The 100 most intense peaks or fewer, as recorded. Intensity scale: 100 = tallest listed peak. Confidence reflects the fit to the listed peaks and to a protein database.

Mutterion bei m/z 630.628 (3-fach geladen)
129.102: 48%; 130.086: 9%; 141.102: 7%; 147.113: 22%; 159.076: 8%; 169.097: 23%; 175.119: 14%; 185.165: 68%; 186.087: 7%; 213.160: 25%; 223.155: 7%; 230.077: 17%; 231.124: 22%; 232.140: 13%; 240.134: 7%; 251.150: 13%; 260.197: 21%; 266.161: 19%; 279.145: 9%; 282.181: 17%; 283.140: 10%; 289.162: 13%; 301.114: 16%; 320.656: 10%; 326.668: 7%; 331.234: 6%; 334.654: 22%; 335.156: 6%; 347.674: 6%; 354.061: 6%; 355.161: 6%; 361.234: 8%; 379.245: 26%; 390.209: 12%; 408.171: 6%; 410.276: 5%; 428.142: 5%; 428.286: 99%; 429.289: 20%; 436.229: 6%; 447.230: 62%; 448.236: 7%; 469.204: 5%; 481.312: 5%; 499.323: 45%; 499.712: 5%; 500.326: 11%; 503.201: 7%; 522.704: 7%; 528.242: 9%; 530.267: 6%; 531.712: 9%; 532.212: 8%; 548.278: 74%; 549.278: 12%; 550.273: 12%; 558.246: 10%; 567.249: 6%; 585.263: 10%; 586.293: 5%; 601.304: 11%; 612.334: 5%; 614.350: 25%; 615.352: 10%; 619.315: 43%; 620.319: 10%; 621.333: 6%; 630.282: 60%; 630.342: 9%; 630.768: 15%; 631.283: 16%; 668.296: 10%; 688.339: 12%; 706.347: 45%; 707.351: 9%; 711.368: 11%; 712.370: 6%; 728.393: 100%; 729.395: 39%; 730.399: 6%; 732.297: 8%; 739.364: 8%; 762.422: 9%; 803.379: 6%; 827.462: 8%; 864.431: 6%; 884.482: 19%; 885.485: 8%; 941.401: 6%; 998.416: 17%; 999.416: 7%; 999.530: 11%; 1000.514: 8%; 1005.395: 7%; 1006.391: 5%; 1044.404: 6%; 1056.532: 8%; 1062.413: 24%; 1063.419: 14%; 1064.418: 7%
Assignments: y7 (728.393); y4 (428.286); y1-H2O (129.102); y5 (499.323); y7 isotope (729.395); b3 (379.245); y6 (614.350); b10 (1062.413); y1 (147.113); y2 (260.197); y4 isotope (429.289); y9 (884.482); b2 (266.161); int. GDG (230.077); b10-CH4SO (998.416); int. PAL (282.181); int. NDA (301.114); b10 isotope (1063.419); y5 isotope (500.326); y7-NH3 (711.368); b5 (585.263); b6-CH4SO (668.296); y6 isotope (615.352); y1-NH3 (130.086); b10++ (531.712); b4 (528.242); y8 (827.462); y9 isotope (885.485); y11 (1056.532); b10++ isotope (532.212); b3-H2O (361.234); b6 (732.297); b9++ (503.201); b10-CH4SO isotope (999.416); int. APA (240.134); b10-H2O++ (522.704); b10 2nd isotope (1064.418); b9 (1005.395); y3 (331.234); y7 2nd isotope (730.399); int. C[+45.9877]GM[+15.9949] (354.061); b7-H2O++ (408.171); b5-H2O (567.249); int. DAPA (355.161); y7-NH3 isotope (712.370); b9-CH4SO (941.401); b10-H2O (1044.404); b9 isotope (1006.391); y4-H2O (410.276)
Proposed peptide: KHIC[+45.9877]GM[+15.9949]TGDGVNDAPALK with an M+1 precursor
Confidence: secure
Modified residues: methylthio (MMTS) blocking on C4 and oxidation on M6 | Elemental formula: C77H129N23O26S3 | Residues the ladder does not order: K1-H2, G8-D9

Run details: The analysed material came from Marchantia polymorpha. The proteins were cleaved with trypsin. Data were collected with HCD fragmentation on Orbitrap Exploris 480.